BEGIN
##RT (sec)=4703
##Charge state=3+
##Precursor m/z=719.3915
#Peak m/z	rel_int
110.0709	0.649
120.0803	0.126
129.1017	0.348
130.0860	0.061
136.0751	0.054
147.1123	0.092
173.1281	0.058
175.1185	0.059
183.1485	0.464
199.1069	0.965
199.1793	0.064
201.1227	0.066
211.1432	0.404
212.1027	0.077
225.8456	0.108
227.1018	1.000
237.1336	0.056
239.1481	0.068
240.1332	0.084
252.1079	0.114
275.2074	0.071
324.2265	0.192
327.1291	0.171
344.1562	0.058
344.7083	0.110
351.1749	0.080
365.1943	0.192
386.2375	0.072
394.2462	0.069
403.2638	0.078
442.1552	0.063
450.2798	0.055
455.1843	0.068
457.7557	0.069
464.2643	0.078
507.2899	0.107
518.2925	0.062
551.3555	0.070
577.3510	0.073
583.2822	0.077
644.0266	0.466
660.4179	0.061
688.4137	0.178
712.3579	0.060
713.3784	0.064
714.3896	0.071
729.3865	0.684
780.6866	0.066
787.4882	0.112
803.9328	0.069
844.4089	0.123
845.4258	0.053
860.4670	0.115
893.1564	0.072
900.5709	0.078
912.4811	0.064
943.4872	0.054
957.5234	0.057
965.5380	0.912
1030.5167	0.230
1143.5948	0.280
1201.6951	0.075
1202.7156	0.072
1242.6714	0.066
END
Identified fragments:
147.1123: y1
275.2074: y2
403.2638: y3
518.2925: y4
729.3865: y6
365.1943: y6++
844.4089: y7
943.4872: y8
1030.5167: y9
1143.5948: y10
1242.6714: y11
803.9328: y14++
860.4670: y15++
965.5380: y17++
644.0266: y17+++
227.1018: b2
457.7557: b8++
507.2899: b9++
714.3896: b13++
129.1017: y1-H2O
130.0860: y1-NH3
386.2375: y3-NH3
712.3579: y6-NH3
199.1069: a2
713.3784: prec-H2O+++
173.1281: internal IS-CO
183.1485: internal PI-CO
201.1227: internal IS
211.1432: internal PI
212.1027: internal PN
237.1336: internal HV
252.1079: internal NH
324.2265: internal PII
327.1291: internal DPN
351.1749: internal NHV
442.1552: internal DPND
455.1843: internal PNDQ
551.3555: internal PIIIN
583.2822: internal PNDQK
688.4137: internal PIIINH
110.0709: imm(H)
What it could be:
1. PEPIIINHVISVDPNDQKK 99%
Modifications: none
Elemental formula: C96H158N26O30
Calculated mass: 2155.1637 Da
Intensity explained: 84%
Species: Homo sapiens
Specificity: one end was not made by the enzyme
Order taken from the database: P1-E2, P3-I4, I6-H8, P14-N15

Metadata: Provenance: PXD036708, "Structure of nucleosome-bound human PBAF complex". Taxonomy: Homo sapiens. Conditions of this sample: strain: Expi293F; material: purified recombinant PBAF complex bound to acetylated nucleosome; treatment: DSS cross-linking with ADP-BeF3. For digestion, trypsin was used. Recorded with HCD fragmentation (instrument: Q Exactive).